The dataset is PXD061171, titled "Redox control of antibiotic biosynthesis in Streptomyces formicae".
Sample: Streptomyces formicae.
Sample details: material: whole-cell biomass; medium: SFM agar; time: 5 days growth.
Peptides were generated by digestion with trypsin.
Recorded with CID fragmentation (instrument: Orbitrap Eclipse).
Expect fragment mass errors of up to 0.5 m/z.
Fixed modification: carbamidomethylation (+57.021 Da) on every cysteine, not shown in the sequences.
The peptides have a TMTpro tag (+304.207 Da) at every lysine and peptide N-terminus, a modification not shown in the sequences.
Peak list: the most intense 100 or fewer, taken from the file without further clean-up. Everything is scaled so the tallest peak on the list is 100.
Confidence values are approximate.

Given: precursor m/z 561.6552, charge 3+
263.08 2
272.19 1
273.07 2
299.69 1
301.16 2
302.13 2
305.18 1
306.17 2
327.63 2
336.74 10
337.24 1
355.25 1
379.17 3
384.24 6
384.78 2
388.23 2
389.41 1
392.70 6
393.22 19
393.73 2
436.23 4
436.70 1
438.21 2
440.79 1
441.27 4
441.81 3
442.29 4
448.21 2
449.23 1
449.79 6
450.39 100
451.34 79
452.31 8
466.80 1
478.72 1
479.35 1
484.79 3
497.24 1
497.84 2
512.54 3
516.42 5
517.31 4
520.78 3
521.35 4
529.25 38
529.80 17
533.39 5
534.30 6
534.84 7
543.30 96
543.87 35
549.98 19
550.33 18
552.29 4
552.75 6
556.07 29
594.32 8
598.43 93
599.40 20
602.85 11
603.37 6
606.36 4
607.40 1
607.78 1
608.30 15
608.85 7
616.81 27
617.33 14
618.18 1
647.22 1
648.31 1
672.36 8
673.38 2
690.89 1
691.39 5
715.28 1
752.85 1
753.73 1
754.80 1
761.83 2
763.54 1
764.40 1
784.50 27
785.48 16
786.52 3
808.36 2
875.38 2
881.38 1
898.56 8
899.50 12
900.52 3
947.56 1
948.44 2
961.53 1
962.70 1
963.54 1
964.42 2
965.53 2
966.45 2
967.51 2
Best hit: HTELNWFK, probability 0.99
Modified residues: only the fixed ones; Molecular formula: C67[13C]14H121N15[15N]4O19; Monoisotopic mass: 1681.9437 Da; Mass error: +0.0 ppm; Explained intensity: 62%; Bonds covered: 6 of 7; Protein: Putative secreted peptidase (KY5_2507c, A0A291Q7P9); Species: Streptomyces formicae; Measured neutral mass: 1681.944 Da; Residues the ladder does not order: T2-E3
Annotation: b_5++ at 450.39, b_2 or b_6++ at 543.30, y_2 at 598.43, y_1 at 451.34, parent-H2O+++ at 556.07, y_3 at 784.50, b_7++ at 616.81, y_2 isotope at 599.40, b_4++ at 393.22, b_7-NH3++ or b_7-H2O++ at 608.30, b_5 at 899.50, b_3++ at 336.74, y_1 isotope at 452.31, y_4 at 898.56, b_3 at 672.36, y_4++ at 449.79, b_1 at 442.29, b_5 isotope at 900.52, b_3 isotope at 673.38